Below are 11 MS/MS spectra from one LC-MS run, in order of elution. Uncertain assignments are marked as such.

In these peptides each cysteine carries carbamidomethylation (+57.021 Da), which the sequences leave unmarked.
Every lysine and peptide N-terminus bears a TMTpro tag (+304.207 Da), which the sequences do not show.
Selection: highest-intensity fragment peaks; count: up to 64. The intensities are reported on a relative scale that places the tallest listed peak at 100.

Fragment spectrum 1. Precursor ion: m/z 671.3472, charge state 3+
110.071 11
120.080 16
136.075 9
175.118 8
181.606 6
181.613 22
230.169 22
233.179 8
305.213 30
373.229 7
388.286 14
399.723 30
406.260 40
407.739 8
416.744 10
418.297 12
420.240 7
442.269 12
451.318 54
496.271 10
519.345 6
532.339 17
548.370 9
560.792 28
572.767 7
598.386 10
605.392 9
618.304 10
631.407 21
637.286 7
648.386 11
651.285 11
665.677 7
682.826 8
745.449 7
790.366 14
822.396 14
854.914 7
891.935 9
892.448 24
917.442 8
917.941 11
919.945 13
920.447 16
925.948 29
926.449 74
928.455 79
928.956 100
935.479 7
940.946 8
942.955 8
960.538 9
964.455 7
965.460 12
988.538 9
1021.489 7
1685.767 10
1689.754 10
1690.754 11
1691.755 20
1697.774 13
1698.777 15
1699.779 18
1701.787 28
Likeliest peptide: TLEEDEEELFK and a sodium ion in place of a proton (+21.982 Da), position not fixed by the fragments
Confidence: high, 90%
Protein: Ran-specific GTPase-activating protein (RANBP1, P43487)
Peak identities:
451.318  y1
406.260  b1
305.213  whole tag
560.792  y6++
892.448  b5
120.080  imm(F)
648.386  b3
496.271  y5++
598.386  y2
618.304  y7++
682.826  y8++
665.677  p-NH3+++
1021.489  b6
519.345  b2

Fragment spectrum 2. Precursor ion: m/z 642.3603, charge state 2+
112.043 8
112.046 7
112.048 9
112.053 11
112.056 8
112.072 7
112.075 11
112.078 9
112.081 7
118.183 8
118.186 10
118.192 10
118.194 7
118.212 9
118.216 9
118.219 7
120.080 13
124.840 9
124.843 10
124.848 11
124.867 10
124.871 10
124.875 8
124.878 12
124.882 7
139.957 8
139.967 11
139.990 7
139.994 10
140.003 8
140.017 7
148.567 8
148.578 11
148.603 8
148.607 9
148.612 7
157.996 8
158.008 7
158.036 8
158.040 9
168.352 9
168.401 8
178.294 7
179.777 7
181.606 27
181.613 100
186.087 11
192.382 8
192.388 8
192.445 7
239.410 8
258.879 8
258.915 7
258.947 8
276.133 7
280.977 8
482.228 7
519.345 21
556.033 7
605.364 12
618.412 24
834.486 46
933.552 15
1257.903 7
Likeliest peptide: TIVTDVFQG
Confidence: high, 95%
Mass error: -2.6 ppm | Protein: Ubiquitin carboxyl-terminal hydrolase 39 (USP39, Q53GS9)
Peak identities:
834.486  b5
618.412  b3
519.345  b2
933.552  b6
120.080  imm(F)
186.087  y2-H2O

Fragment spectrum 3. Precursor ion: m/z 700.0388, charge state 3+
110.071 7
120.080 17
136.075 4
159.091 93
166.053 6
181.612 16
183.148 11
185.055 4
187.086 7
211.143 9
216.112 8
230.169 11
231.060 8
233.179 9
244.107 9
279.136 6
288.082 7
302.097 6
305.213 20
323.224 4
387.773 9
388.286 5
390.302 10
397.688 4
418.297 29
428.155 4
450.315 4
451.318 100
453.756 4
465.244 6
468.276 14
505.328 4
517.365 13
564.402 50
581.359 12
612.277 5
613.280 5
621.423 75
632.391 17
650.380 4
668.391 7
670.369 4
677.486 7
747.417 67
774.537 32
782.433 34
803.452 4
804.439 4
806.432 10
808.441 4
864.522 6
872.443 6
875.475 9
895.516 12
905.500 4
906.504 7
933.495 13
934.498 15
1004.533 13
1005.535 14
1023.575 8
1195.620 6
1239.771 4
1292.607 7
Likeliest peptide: IVDDWAN(+0.98)DGWGLK
Confidence: high, 95%
Mass error: -3.9 ppm | Protein: Calnexin (CANX, P27824)
Peak identities:
451.318  y1
159.091  imm(W)
621.423  y3
747.417  b4
564.402  y2
418.297  b1
305.213  whole tag
632.391  b3
934.498  b5 isotope
1005.535  b6 isotope
933.495  b5
1004.533  b6
517.365  b2
390.302  a1
244.107  int(GW)
231.060  int(DD)
216.112  int(GW-CO)
288.082  int(N(+0.98)DG)
864.522  y5
302.097  int(AN(+0.98)D)
905.500  a5

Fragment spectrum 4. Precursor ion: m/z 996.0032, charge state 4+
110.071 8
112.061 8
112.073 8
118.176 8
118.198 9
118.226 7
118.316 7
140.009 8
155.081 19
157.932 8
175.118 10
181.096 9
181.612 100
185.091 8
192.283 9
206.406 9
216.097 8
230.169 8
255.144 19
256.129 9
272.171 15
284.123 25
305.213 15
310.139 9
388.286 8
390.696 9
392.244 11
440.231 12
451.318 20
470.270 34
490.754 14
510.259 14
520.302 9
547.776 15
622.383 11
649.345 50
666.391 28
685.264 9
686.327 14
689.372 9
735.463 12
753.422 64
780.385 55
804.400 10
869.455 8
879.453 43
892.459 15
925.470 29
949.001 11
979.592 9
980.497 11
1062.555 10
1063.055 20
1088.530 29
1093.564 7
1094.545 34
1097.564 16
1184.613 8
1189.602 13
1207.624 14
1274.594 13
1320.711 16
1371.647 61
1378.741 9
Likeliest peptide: SQEMVTGGILGPGNHLLDSPSLTPGEYGDSPVPTPR via the M+1 peak
Confidence: moderate, 70%
Other contenders: SQEMVTGGILGPGN(+0.98)HLLDSPSLTPGEYGDSPVPTPR [very low, 25%]
Protein: Chromodomain-helicase-DNA-binding protein 8 (CHD8, Q9HCK8)
Peak identities for the first candidate:
753.422  y7
1371.647  y13
780.385  b4
649.345  b3
879.453  b5
1094.545  b8
470.270  y4
925.470  y9
1088.530  y10
666.391  y6
284.123  int(PGE)
1063.055  b18++ isotope
155.081  int(GP)
255.144  y2-NH3
1097.564  b19-NH3++
1320.711  b10
272.171  y2
305.213  whole tag
1207.624  b9
686.327  y13++
1274.594  y12
980.497  b6
392.244  b1
175.118  y1
1062.555  b18++
256.129  int(TPG)
520.302  b2
110.071  imm(H)
216.097  int(TGG)
185.091  int(SP)

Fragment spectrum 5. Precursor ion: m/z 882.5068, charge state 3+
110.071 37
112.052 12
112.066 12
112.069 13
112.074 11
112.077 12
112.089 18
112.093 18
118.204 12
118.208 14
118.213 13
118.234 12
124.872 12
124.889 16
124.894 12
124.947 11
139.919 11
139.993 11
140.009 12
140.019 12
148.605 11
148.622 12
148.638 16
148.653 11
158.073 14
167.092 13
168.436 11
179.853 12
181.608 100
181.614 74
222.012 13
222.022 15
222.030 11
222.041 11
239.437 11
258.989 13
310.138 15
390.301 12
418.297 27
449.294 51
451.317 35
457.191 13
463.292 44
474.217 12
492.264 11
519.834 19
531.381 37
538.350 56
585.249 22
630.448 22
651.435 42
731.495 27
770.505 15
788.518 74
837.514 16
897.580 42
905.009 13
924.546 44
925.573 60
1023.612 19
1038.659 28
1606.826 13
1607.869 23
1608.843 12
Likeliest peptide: LLVTGHIPTEEQVSWLSK
Confidence: very high, 99%
Mass error: -3.8 ppm | Protein: Citrate synthase, mitochondrial (CS, O75390)
Peak identities:
788.518  b5
925.573  b6
538.350  y2
463.292  b6++
924.546  y5
897.580  a6
651.435  y3
531.381  b2
110.071  imm(H)
451.317  y1
1038.659  b7
418.297  b1
731.495  b4
585.249  int(PTEEQ)
630.448  b3
1023.612  y6
519.834  b7++
837.514  y4
770.505  b5-H2O
905.009  b14++
457.191  int(PTEE)
390.301  a1

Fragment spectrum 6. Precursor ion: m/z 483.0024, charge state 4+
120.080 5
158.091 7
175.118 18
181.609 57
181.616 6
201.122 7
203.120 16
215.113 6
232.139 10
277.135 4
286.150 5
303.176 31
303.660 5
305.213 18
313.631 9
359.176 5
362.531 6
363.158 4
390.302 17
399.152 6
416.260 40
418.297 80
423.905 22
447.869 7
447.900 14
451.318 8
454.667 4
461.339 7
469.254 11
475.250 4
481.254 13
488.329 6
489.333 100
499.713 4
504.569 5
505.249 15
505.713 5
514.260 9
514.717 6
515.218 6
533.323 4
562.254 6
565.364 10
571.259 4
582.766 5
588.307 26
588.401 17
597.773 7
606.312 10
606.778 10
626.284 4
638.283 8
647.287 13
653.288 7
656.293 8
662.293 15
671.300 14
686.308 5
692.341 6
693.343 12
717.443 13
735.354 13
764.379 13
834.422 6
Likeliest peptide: LAVEALSSLDGDLAGR and a calcium ion in place of two protons (+37.947 Da), position not fixed by the fragments
Confidence: high, 90%
Protein: Creatine kinase B-type (CKB, P12277)
Peak identities:
489.333  b2
418.297  b1
416.260  y4
303.176  y3
588.307  y6
305.213  whole tag
175.118  y1
390.302  a1
588.401  b3
662.293  y13-H2O++
671.300  y13++
717.443  b4
606.778  y12++
232.139  y2
514.260  y5-NH3
461.339  a2
201.122  int(LS)
597.773  y12-H2O++
158.091  y1-NH3
215.113  y2-NH3
515.218  y10++ isotope
562.254  y11-H2O++
514.717  y10++
286.150  y3-NH3
505.713  y10-H2O++
571.259  y11++

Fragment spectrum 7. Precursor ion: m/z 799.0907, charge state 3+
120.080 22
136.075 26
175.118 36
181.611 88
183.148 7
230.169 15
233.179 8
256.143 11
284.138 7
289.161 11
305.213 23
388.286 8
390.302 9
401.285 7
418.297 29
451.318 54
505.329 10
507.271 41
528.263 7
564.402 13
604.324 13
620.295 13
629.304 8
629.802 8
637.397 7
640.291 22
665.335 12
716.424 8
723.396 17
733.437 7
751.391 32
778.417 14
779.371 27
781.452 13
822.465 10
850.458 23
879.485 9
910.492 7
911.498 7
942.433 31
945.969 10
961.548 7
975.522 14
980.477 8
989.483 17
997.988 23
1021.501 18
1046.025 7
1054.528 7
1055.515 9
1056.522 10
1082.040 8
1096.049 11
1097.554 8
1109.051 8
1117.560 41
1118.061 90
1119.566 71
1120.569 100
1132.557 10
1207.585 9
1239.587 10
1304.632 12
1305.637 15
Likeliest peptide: ETEDYLNSLLEGCLK via the M+3 peak
Confidence: very high, 98%
Protein: Consortin (CNST, Q6PJW8)
Peak identities:
451.318  y1
942.433  b5
779.371  b4
136.075  imm(Y)
305.213  whole tag
564.402  y2
781.452  y4
1056.522  b6 isotope
1055.515  b6
911.498  y5 isotope
910.492  y5

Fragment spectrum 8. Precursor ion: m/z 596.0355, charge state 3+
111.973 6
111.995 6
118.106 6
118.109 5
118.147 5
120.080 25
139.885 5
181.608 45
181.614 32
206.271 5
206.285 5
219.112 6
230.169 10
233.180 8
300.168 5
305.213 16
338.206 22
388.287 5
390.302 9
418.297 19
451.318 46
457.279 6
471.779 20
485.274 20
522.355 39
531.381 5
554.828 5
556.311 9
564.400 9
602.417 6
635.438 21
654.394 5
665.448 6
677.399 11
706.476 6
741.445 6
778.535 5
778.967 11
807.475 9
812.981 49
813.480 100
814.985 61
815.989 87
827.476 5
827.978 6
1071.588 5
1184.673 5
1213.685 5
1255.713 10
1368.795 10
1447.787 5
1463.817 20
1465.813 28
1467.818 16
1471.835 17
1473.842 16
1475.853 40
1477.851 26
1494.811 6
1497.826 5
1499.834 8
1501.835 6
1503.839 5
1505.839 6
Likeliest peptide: ILAIELENLK with a sodium ion in place of a proton (+21.982 Da); the site is not settled
Confidence: low, 40%
Other contenders: another sequence or form [low, 60%]
Peak identities:
451.318  y1
471.779  y5++
418.297  b1
305.213  whole tag
1368.795  y9
1255.713  y8
564.400  y2
390.302  a1
602.417  b3
1184.673  y7
1071.588  y6
531.381  b2

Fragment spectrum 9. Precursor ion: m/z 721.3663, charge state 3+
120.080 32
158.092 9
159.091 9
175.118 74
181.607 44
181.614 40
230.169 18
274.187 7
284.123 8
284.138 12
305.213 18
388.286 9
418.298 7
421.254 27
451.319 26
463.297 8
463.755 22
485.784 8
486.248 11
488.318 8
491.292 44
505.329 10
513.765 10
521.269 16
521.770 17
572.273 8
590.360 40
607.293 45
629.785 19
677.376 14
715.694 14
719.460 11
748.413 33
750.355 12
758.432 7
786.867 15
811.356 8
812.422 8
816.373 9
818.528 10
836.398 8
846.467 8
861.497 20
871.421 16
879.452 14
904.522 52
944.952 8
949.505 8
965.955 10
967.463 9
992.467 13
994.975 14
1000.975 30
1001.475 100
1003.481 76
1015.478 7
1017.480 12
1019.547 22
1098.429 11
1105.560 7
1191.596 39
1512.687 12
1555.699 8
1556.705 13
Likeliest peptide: WVPFDGDDIQLEFVR, carrying a sodium ion in place of a proton (+21.982 Da) at an undetermined site
Confidence: high, 90%
Protein: Dolichyl-diphosphooligosaccharide--protein glycosyltransferase 48 kDa subunit (DDOST, P39656)
Peak identities:
175.118  y1
904.522  y7
607.293  y10++
491.292  b1
590.360  b2
120.080  imm(F)
421.254  y3
1019.547  y8
305.213  whole tag
786.867  y13++
715.694  p-NH3+++
1556.705  y13-NH3 isotope
159.091  imm(W)
158.092  y1-NH3
1555.699  y13-NH3
836.398  y14++
949.505  b5
463.297  a1
274.187  y2

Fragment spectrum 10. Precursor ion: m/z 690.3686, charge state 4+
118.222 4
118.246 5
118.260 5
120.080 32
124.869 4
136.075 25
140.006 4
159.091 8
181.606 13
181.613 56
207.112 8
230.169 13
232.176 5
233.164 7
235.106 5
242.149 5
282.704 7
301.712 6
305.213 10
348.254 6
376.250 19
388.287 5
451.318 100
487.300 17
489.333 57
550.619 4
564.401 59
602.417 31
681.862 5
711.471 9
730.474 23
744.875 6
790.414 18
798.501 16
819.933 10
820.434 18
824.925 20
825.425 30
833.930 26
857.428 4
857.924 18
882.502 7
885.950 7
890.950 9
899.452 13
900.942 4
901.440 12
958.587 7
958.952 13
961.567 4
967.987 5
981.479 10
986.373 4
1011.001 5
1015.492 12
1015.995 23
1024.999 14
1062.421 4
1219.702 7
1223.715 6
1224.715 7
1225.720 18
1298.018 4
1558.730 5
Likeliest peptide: AILQLDSPESAQSMYSFLK with a sodium ion in place of a proton (+21.982 Da) (unlocalised)
Confidence: high, 90%
Protein: Zinc finger protein 638 (ZNF638, Q14966)
Peak identities:
451.318  y1
564.401  y2
489.333  b2
120.080  imm(F)
602.417  b3
136.075  imm(Y)
730.474  b4
376.250  b1
798.501  y4
305.213  whole tag
711.471  y3
207.112  int(SF-CO)
958.587  b6
282.704  y2++
348.254  a1
235.106  int(SF)
242.149  int(LQ)
961.567  y5
900.942  y13++
857.428  y12++

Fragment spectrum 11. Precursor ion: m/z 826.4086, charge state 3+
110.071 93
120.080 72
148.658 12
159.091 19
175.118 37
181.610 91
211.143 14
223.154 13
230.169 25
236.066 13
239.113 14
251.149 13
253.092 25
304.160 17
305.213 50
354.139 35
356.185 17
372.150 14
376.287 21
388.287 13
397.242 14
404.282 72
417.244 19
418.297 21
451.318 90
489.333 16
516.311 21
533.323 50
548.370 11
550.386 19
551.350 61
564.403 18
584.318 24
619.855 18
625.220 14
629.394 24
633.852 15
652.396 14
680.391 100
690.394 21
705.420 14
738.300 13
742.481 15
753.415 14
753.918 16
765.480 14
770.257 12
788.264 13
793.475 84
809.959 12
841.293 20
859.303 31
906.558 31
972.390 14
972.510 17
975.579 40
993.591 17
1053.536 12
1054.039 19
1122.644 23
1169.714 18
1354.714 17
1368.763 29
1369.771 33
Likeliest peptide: VEFILSFIDHIAGDEDHTD
Confidence: very high, 99%
Mass error: -1.7 ppm | Protein: Importin subunit beta-1 (KPNB1, Q14974)
Peak identities:
680.391  b3
110.071  imm(H)
793.475  b4
120.080  imm(F)
404.282  b1
533.323  b2
305.213  whole tag
975.579  b6-H2O
354.139  y3-H2O
1369.771  b9 isotope
859.303  y8
906.558  b5
1368.763  b9
253.092  int(DH)
1122.644  b7-H2O
376.287  a1
841.293  y8-H2O
1054.039  b16++ isotope
993.591  b6
753.918  b10++ isotope
239.113  int(HT)
753.415  b10++
652.396  a3
765.480  a4
372.150  y3
972.390  y9
788.264  y7
251.149  int(HI)
223.154  int(HI-CO)
1053.536  b16++
770.257  y7-H2O
809.959  b11++

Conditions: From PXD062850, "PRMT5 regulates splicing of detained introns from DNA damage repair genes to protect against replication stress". Sample organism: Homo sapiens. The study asks why Merkel cell carcinoma cells are sensitive to PRMT5 inhibition. Cells were treated with a PRMT5 inhibitor for 4, 8 or 12 days and profiled by multiplexed TMT proteomics, alongside CRISPR screening and transcriptome analysis of detained intron splicing. Conditions of this sample: material: Merkel cell carcinoma cells. Digestion protease: trypsin. Fragmentation was carried out by HCD, with Orbitrap Eclipse as the instrument.